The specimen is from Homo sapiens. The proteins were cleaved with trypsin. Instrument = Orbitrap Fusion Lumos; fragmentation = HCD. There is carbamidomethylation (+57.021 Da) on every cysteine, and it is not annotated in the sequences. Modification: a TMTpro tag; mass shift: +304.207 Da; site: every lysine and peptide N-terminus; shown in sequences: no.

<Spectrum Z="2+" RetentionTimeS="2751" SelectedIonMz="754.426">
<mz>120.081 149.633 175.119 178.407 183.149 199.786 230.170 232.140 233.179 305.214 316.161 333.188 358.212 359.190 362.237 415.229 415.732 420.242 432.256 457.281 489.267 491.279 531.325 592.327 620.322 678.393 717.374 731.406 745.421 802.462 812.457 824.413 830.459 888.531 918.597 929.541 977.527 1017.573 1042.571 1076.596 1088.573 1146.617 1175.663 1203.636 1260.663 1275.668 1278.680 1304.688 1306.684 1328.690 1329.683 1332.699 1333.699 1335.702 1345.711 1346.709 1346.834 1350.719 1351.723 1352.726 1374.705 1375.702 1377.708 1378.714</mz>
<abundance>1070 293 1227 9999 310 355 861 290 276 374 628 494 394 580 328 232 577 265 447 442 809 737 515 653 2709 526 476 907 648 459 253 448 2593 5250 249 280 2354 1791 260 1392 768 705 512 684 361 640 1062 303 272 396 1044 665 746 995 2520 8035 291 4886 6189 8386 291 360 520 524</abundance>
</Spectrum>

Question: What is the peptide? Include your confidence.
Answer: GEEPIFVVTGR
P(correct): 99%

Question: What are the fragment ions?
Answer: y1 (175.119); y2 (232.140); y3 (333.188); y4 (432.256); y5 (531.325); y6 (678.393); y8 (888.531); y9 (1017.573); y10 (1146.617); b1 (362.237); b2 (491.279); b3 (620.322); b4 (717.374); b5 (830.459); b6 (977.527); b7 (1076.596); b8 (1175.663); y3-NH3 (316.161); y4-NH3 (415.229); a3 (592.327); a5 (802.462); parent-H2O²⁺ (745.421); int(PIF) (358.212); int(PIFV) (457.281); imm(F) (120.081); tag ion (305.214)

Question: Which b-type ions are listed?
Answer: b1, b2, b3, b4, b5, b6, b7 and b8.

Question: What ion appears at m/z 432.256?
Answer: It is y4 at m/z 432.256: the last 4 residues (VTGR), charge 1+.

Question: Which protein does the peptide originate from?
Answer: RNA-binding E3 ubiquitin-protein ligase MEX3C (MEX3C, Q5U5Q3), residues 272 to 282.

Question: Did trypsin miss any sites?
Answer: Zero missed sites.